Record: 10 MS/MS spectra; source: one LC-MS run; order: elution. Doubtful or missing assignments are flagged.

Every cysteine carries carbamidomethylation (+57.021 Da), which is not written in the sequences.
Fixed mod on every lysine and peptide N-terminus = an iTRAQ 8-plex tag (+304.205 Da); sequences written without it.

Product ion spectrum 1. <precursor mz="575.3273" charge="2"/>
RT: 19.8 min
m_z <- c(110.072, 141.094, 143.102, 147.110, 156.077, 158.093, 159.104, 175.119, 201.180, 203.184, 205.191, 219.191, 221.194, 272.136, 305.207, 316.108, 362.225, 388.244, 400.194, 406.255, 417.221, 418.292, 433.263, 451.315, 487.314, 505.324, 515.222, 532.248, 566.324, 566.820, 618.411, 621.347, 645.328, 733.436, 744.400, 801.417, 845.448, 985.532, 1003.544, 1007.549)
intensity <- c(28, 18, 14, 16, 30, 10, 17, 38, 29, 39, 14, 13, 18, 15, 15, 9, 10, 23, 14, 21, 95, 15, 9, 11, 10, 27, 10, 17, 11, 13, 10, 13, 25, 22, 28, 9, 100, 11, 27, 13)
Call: LSLDQNR (99%)
Monoisotopic mass: 1148.6456 Da
Precursor error: -4.9 ppm
Share of listed intensity explained: 38%
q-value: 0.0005
Order taken from the database: Q5-N6
Ions assigned: 158.093 [y1-NH3] | 175.119 [y1] | 272.136 [y2-NH3] | 400.194 [y3-NH3] | 417.221 [y3] | 418.292 [b1] | 487.314 [b2-H2O] | 505.324 [b2] | 515.222 [y4-NH3] | 532.248 [y4] | 566.324 [precursor-H2O^2] | 566.820 [precursor-NH3^2] | 618.411 [b3] | 645.328 [y5] | 733.436 [b4]

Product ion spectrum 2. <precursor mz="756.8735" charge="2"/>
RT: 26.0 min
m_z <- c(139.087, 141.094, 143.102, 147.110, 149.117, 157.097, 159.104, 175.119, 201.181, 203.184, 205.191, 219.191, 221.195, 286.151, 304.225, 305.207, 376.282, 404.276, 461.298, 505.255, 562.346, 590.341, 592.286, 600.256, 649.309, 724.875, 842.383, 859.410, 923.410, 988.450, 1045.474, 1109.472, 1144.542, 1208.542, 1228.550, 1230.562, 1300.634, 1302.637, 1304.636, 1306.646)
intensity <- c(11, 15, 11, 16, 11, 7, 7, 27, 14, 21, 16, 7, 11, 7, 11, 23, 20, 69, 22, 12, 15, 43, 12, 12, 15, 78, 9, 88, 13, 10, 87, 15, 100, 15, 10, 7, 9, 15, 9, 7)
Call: VGEPSM[+15.9949]SAMQR (98%)
Monoisotopic mass: 1511.7379 Da
Precursor error: -3.6 ppm
Share of listed intensity explained: 57%
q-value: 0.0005
Order taken from the database: P4-M6, A8-Q10
Ions assigned: 175.119 [y1] | 286.151 [y2-NH3] | 376.282 [a1] | 404.276 [b1] | 461.298 [b2] | 505.255 [y4] | 562.346 [a3] | 590.341 [b3] | 592.286 [y5] | 724.875 [precursor-CH4SO^2] | 859.410 [y8-CH4SO] | 923.410 [y8] | 988.450 [y9-CH4SO] | 1045.474 [y10-CH4SO] | 1109.472 [y10]

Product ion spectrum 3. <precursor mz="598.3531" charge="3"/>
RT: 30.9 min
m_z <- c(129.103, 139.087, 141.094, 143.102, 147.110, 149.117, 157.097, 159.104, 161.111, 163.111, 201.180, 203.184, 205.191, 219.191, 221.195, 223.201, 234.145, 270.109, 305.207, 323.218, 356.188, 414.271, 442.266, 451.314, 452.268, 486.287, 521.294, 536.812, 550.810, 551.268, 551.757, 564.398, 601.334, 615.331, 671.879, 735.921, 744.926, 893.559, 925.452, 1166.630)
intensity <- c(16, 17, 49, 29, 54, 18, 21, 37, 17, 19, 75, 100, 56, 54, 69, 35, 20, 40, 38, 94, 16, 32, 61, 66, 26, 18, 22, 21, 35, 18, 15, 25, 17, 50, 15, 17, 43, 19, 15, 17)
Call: KESM[+15.9949]ELK (60%)
Ions assigned: 305.207 [cleaved tag] | 451.314 [y1] | 550.810 [b4^2] | 564.398 [y2] | 615.331 [b5^2] | 671.879 [b6^2]

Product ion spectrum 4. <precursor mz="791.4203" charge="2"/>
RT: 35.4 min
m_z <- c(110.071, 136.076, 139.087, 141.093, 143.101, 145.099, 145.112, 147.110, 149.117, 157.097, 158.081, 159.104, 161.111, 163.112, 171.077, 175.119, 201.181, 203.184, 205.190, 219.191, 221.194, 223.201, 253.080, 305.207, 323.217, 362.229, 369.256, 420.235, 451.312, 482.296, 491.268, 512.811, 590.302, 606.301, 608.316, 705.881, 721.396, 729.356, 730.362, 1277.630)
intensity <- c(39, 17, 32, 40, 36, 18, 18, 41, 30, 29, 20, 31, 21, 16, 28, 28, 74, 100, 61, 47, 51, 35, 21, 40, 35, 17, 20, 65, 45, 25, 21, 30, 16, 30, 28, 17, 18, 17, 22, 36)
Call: DTSISCYK (90%)
Monoisotopic mass: 1580.8330 Da
Precursor error: -4.4 ppm
Share of listed intensity explained: 14%
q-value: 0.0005
Order taken from the database: T2-S3, S5-Y7
Ions assigned: 136.076 [immonium Y] | 420.235 [b1] | 451.312 [y1] | 590.302 [b3-H2O] | 608.316 [b3] | 721.396 [b4]

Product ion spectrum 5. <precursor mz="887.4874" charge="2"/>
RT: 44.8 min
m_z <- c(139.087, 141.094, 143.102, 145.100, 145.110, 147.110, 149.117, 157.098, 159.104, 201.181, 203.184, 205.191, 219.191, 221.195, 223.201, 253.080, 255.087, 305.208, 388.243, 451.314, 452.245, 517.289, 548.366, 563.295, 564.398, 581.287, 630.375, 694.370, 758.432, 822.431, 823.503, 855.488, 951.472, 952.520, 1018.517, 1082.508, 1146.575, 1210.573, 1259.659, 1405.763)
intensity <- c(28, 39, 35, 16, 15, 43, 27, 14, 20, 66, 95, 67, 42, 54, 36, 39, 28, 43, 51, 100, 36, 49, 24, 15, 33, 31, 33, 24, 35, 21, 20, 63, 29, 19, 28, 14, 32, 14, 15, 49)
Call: M[+15.9949]EIQEMQLK (50%); M[+15.9949]ELQEMQLK (50%)
Ions assigned for the first candidate: 451.314 [y1] | 452.245 [b1] | 517.289 [b2-CH4SO] | 564.398 [y2] | 581.287 [b2] | 630.375 [b3-CH4SO] | 694.370 [b3] | 758.432 [b4-CH4SO] | 822.431 [b4] | 823.503 [y4] | 855.488 [precursor-CH4SO^2] | 951.472 [b5] | 1018.517 [b6-CH4SO] | 1082.508 [b6] | 1146.575 [b7-CH4SO] | 1210.573 [b7] | 1259.659 [b8-CH4SO]

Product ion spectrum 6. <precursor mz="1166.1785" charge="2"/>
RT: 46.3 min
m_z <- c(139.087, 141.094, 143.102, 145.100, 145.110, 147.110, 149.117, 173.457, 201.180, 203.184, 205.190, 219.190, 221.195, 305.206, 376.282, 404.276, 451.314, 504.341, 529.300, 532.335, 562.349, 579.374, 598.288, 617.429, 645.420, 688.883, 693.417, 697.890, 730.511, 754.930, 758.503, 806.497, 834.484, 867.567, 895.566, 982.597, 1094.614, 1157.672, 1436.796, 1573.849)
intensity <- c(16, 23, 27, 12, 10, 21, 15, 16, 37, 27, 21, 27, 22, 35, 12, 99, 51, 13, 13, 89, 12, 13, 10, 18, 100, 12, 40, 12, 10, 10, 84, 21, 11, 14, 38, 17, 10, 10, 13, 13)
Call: VQLLHSQNTSLINQK (99%)
Monoisotopic mass: 2330.3532 Da
Precursor error: -4.6 ppm
Share of listed intensity explained: 65%
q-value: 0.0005
Order taken from the database: Q7-L11
Ions assigned: 376.282 [a1] | 404.276 [b1] | 451.314 [y1] | 504.341 [a2] | 532.335 [b2] | 562.349 [y2-NH3] | 579.374 [y2] | 617.429 [a3] | 645.420 [b3] | 693.417 [y3] | 697.890 [b10-H2O^2] | 730.511 [a4] | 754.930 [b11-NH3^2] | 758.503 [b4] | 806.497 [y4] | 867.567 [a5] | 895.566 [b5] | 982.597 [b6] | 1157.672 [precursor-NH3^2] | 1436.796 [y10] | 1573.849 [y11]

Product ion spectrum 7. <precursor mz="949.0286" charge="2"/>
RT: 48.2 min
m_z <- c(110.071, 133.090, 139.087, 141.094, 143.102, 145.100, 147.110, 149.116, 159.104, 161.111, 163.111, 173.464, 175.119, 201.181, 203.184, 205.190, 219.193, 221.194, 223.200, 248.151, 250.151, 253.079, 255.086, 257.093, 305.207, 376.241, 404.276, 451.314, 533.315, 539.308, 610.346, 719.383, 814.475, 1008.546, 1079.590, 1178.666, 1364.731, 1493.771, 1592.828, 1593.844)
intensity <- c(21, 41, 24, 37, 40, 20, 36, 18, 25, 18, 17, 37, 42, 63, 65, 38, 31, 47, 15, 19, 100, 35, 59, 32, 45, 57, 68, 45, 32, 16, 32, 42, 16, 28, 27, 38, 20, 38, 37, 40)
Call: VEADVAGHGQEVLIR (99%)
Monoisotopic mass: 1896.0372 Da
Precursor error: +2.9 ppm
Share of listed intensity explained: 31%
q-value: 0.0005
Order taken from the database: A3-D4, G7-H8, G9-I14
Ions assigned: 110.071 [immonium H] | 175.119 [y1] | 404.276 [b1] | 533.315 [b2] | 719.383 [b4] | 814.475 [y7] | 1008.546 [y9] | 1079.590 [y10] | 1178.666 [y11] | 1364.731 [y13] | 1493.771 [y14] | 1592.828 [b13-NH3] | 1593.844 [b13-NH3+i]

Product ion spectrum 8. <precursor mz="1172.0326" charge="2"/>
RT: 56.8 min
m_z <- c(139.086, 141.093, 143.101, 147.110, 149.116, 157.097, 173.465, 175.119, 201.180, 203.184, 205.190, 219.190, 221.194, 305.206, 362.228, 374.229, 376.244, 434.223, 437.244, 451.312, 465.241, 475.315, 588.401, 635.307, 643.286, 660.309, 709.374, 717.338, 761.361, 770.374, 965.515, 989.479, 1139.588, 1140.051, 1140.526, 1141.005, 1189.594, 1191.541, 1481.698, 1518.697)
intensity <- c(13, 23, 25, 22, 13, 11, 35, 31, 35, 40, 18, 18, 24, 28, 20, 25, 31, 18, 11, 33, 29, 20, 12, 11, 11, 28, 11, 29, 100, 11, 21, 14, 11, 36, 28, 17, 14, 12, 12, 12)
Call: CM[+15.9949]SYYETVLDTPEMQR (99%)
Monoisotopic mass: 2342.0536 Da
Precursor error: -1.2 ppm
Share of listed intensity explained: 29%
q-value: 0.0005
Order taken from the database: M2-Y4, Y5-E6, T7-V8, L9-D10, P12-E13, M14-Q15
Ions assigned: 175.119 [y1] | 434.223 [y3] | 437.244 [a1] | 465.241 [b1] | 643.286 [y5-NH3] | 660.309 [y5] | 761.361 [y6] | 989.479 [y8] | 1189.594 [y10] | 1481.698 [y12]

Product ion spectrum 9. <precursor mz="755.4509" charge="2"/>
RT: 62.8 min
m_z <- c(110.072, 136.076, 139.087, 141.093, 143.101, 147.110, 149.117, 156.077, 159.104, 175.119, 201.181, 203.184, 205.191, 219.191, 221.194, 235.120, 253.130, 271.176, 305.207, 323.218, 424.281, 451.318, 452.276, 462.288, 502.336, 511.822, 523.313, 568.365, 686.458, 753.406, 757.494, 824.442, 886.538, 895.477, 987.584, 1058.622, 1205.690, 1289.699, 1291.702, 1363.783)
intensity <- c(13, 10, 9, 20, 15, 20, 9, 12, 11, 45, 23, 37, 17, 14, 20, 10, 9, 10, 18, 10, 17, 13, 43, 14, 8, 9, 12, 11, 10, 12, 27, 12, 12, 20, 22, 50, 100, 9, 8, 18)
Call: FATEAAITILR (99%)
Monoisotopic mass: 1508.8869 Da
Precursor error: +0.2 ppm
Share of listed intensity explained: 40%
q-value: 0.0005
Order taken from the database: T8-L10
Ions assigned: 175.119 [y1] | 271.176 [y2-NH3] | 424.281 [a1] | 452.276 [b1] | 502.336 [y4] | 523.313 [b2] | 686.458 [y6] | 753.406 [b4] | 757.494 [y7] | 824.442 [b5] | 886.538 [y8] | 895.477 [b6] | 987.584 [y9] | 1058.622 [y10]

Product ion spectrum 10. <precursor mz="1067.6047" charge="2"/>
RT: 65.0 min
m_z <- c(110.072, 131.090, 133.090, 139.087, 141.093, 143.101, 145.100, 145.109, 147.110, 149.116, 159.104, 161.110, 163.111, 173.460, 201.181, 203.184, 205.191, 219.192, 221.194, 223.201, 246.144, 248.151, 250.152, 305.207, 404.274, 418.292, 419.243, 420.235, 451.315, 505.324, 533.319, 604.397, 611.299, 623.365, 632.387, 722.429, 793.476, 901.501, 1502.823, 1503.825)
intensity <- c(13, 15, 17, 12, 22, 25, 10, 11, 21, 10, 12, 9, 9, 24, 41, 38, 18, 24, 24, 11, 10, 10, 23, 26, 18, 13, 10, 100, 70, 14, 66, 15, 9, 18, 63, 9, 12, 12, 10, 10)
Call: DIVPGDIVEVAVGDK (99%)
Monoisotopic mass: 2133.2143 Da
Precursor error: -9.1 ppm
Share of listed intensity explained: 47%
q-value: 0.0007
Order taken from the database: P4-A11, G13-D14
Ions assigned: 305.207 [cleaved tag] | 420.235 [b1] | 451.315 [y1] | 505.324 [a2] | 533.319 [b2] | 604.397 [a3] | 611.299 [internal PGDIVE] | 623.365 [y3] | 632.387 [b3] | 722.429 [y4] | 1502.823 [y12] | 1503.825 [y12+i]

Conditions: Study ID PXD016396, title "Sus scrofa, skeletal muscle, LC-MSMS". organism=Sus scrofa domesticus. Sample details: run type: fraction series; strain: Duroc x Landrace x Large White crossbred; material: longissimus dorsi skeletal muscle; multiplexed diets: control (1.31% lysine), lysine deficiency (0.83% lysine), lysine rescue, pooled reference; fraction: 10. Digest: trypsin. Instrument used: Orbitrap Fusion. Fragmentation used: HCD.